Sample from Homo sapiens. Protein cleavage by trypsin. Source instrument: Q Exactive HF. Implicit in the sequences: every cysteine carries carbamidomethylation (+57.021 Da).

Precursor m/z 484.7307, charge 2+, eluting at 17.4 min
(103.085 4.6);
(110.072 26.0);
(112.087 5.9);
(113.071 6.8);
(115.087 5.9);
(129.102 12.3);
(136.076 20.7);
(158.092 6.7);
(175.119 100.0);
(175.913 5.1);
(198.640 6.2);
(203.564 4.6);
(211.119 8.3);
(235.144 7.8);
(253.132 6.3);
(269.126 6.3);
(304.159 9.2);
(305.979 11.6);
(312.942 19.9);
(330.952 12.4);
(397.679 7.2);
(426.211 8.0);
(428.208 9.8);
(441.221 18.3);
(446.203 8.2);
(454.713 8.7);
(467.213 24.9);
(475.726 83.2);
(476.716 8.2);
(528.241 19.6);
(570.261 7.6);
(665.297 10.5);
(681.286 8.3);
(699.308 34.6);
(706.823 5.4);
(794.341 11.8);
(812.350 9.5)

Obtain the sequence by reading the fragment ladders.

Precursor neutral mass is 967.447 Da (m/z 484.7307, charge state 2+).

y-ion ladder, read starting at the C-terminus, from H2O plus a proton (19.018):
y1 175.119: +156.101 = R
y2 304.159: +129.040 = E
y3 441.221: +137.062 = H
y4 570.261: +129.040 = E
y5 699.308: +129.047 = E
From the final y ion to the whole peptide (MH+): 269.15 = a gap (residues unknown)

The b ions, taken from the N-terminus, build up from a proton (1.007):
b? 528.241: +527.234 = a gap (residues unknown)
b? 665.297: +137.056 = H
b? 794.341: +129.044 = E
From the last b ion to the whole peptide (MH+, less water): 156.10 = R

Sequence with mass gaps: <gap 269.15>EEHER.

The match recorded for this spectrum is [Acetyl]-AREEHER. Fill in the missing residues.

The gap of 269.15 is [Acetyl]-AR, calculated 269.149.
Calculated mass 967.447 Da; observed 967.447 Da.

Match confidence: 85%
Assignments:
- imm(H), 110.072
- imm(R-17), 112.087
- y1-17, 158.092
- y1, 175.119
- b2-17, 253.132
- y2, 304.159
- b6^2+, 397.679
- y6^2+, 428.208
- y3, 441.221
- parent-18^2+, 475.726
- b4, 528.241
- y4, 570.261
- b5, 665.297
- y5-18, 681.286
- y5, 699.308
- b6, 794.341